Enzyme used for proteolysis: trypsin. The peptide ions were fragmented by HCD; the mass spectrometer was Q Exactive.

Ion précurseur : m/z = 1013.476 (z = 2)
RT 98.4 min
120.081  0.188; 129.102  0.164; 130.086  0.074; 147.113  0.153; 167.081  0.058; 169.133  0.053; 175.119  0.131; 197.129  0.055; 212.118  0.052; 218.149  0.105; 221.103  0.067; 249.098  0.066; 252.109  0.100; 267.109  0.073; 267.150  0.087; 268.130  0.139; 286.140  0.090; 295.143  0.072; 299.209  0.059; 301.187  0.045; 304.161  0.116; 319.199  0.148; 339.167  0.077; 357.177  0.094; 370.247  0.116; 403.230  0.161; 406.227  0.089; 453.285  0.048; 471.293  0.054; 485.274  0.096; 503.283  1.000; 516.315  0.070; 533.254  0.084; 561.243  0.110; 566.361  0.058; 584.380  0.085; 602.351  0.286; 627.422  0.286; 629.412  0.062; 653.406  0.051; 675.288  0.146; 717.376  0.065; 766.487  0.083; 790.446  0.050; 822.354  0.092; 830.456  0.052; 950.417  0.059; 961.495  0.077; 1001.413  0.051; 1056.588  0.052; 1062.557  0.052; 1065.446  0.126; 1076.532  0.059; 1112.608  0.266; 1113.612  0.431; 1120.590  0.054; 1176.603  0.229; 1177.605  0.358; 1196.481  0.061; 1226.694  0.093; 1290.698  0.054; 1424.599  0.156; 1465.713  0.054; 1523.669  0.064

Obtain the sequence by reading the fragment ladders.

The precursor ion (m/z 1013.476, charge 2+) has a neutral mass of 2024.937 Da.

y series, C-terminal residue first, counted from water plus a proton (19.018):
y1 147.113: +128.095 = K
y2 218.149: +71.036 = A
y3 319.199: +101.050 = T
y4 406.227: +87.028 = S
y5 503.283: +97.056 = P
y6 602.351: +99.068 = V
y7 717.376: +115.025 = D
y8 830.456: +113.080 = L/I
y9 961.495: +131.039 = M
y10 1076.532: +115.037 = D
y ion 1465.713: +389.181 = an unread stretch
Spacing between the final y ion and MH+: 560.23 = an unread stretch

b series | from N-terminus | start H+ (1.007):
b2 295.143: +294.136 = perhaps F + F
b4 561.243: +266.100 = a gap consistent with E + H
b5 675.288: +114.045 = N
b6 822.354: +147.066 = F
b7 950.417: +128.063 = Q
b8 1065.446: +115.029 = D
b9 1196.481: +131.035 = M
b11 1424.599: +228.118 = a gap consistent with D + L/I, or E + V
b12 1523.669: +99.070 = V

Result: [294.136 Da][266.100 Da]NFQDMLDVPSTAK, incomplete where a mass is shown. Any L could be I.

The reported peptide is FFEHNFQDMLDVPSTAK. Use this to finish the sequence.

The gap of 294.136 is FF, calculated 294.137.
The gap of 266.100 is EH, calculated 266.102.
The peptide's calculated mass is 2024.930 Da.

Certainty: very strong, 99%
Matched peaks: y1+ (147.113), y2+ (218.149), y3+ (319.199), y4+ (406.227), y5+ (503.283), y6+ (602.351), y7+ (717.376), y8+ (830.456), y9+ (961.495), y10+ (1076.532), y13+ (1465.713), b2+ (295.143), b4+ (561.243), b5+ (675.288), b6+ (822.354), b7+ (950.417), b8+ (1065.446), b9+ (1196.481), b11+ (1424.599), b12+ (1523.669), y1-H2O+ (129.102), y1-NH3+ (130.086), y3-H2O+ (301.187), y5-H2O+ (485.274), a2+ (267.150), a4+ (533.254), internal-VP-CO (169.133), internal-VP (197.129), internal-EH-H2O (249.098), internal-HN (252.109), internal-EH (267.109), internal-PST-H2O (268.130), internal-PST (286.140), internal-PSTA (357.177), imm F (120.081)